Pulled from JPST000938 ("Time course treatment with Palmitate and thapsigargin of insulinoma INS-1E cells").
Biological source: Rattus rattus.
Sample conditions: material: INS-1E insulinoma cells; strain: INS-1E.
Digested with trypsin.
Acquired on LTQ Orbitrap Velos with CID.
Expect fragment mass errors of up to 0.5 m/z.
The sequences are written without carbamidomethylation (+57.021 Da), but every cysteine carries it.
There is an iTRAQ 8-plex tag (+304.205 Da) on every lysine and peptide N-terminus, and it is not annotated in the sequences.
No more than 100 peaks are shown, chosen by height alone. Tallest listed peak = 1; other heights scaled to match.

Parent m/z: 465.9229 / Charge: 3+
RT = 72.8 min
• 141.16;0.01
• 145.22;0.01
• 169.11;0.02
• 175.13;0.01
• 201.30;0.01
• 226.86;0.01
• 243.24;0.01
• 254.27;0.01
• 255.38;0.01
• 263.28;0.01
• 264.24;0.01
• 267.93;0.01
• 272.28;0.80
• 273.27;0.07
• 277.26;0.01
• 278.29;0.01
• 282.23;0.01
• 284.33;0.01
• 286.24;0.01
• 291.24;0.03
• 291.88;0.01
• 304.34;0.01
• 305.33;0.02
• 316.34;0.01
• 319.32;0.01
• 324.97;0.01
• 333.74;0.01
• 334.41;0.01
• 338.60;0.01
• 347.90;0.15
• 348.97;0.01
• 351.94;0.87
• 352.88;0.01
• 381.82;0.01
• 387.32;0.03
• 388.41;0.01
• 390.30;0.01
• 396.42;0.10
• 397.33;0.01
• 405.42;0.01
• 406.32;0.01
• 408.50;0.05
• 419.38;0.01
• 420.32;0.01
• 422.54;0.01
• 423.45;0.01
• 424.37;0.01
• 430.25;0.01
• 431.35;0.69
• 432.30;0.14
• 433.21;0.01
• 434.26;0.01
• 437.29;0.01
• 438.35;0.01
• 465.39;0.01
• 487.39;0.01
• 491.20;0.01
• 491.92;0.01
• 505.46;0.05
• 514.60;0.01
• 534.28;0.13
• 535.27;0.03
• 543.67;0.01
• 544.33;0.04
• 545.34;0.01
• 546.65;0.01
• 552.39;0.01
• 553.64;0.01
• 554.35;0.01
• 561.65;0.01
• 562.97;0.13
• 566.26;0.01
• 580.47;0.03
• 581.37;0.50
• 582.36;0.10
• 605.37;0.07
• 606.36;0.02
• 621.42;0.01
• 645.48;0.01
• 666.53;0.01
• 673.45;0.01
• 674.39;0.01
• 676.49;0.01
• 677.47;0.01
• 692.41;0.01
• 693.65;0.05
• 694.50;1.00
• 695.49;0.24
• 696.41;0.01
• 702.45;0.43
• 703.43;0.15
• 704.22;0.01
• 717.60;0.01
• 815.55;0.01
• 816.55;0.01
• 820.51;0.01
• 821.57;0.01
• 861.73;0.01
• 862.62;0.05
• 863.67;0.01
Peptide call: FELPAFDPR (0.99)
PTMs: only the fixed ones | Elemental formula: C59[13C]7H98N15[15N]O17 | Precursor mass error: -2.3 ppm | Share of listed intensity explained: 78% | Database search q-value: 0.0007 | Protein match: Polynucleotide kinase 3'-phosphatase (Pnkp, A0A0G2JUH4) | Precursor neutral mass: 1394.747 Da | Stretches of unproven order: F1-E2, P8-R9
Explained peaks:
| m/z | ion |
|---|---|
| 272.28 | y(2)+ |
| 387.32 | y(3)+ |
| 534.28 | y(4)+ |
| 605.37 | y(5)+ |
| 702.45 | y(6)+ |
| 351.94 | y(6)++ |
| 408.50 | y(7)++ |
| 581.37 | b(2)+ |
| 291.24 | b(2)++ |
| 694.50 | b(3)+ |
| 347.90 | b(3)++ |
| 396.42 | b(4)++ |
| 862.62 | b(5)+ |
| 505.46 | b(6)++ |
| 562.97 | b(7)++ |
| 388.41 | y(3)+ isotope |
| 535.27 | y(4)+ isotope |
| 582.36 | b(2)+ isotope |
| 606.36 | y(5)+ isotope |
| 695.49 | b(3)+ isotope |
| 703.43 | y(6)+ isotope |
| 863.67 | b(5)+ isotope |